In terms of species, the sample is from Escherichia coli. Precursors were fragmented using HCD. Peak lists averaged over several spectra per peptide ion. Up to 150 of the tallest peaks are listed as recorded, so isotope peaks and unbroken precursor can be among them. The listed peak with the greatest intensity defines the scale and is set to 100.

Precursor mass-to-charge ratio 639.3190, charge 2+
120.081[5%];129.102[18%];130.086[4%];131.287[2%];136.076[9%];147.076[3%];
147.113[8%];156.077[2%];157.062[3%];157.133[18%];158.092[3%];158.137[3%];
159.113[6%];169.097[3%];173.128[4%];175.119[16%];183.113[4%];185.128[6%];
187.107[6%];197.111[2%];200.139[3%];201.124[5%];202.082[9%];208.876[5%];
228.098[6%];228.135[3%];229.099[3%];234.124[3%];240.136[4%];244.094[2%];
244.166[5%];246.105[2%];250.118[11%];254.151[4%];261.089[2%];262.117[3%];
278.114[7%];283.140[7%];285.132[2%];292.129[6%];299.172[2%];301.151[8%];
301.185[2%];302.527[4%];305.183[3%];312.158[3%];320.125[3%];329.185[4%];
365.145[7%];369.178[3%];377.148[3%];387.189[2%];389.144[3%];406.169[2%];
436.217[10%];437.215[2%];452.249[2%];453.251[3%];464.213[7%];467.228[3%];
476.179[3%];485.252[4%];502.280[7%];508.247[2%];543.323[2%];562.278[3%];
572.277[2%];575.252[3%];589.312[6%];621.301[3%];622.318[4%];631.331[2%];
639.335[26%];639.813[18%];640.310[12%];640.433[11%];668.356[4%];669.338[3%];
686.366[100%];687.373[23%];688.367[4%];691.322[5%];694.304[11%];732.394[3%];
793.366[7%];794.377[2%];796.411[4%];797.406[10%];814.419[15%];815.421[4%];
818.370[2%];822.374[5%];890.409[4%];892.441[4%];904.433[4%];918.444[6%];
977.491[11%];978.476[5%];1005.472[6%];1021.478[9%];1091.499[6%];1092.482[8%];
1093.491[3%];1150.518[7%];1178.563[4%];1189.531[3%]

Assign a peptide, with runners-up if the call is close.
VSNYQPSPMVR, 99%

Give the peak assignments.
175.119 y1
502.280 y4
589.312 y5
686.366 y6
814.419 y7
977.491 y8
1178.563 y10
187.107 b2
301.151 b3
464.213 b4
158.092 y1-NH3
485.252 y4-NH3
668.356 y6-H2O
669.338 y6-NH3
796.411 y7-H2O
169.097 b2-H2O
283.140 b3-H2O
159.113 a2
436.217 a4
202.082 int(SN)
229.099 int(PM)
250.118 int(NY-CO)
278.114 int(NY)
292.129 int(YQ)
365.145 int(SNY)
406.169 int(NYQ)
136.076 imm(Y)
437.215 a4 isotope
687.373 y6 isotope
688.367 y6 2nd isotope
815.421 y7 isotope

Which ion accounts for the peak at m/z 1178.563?
m/z 1178.563 = y10; the last 10 residues (SNYQPSPMVR), charge 1+.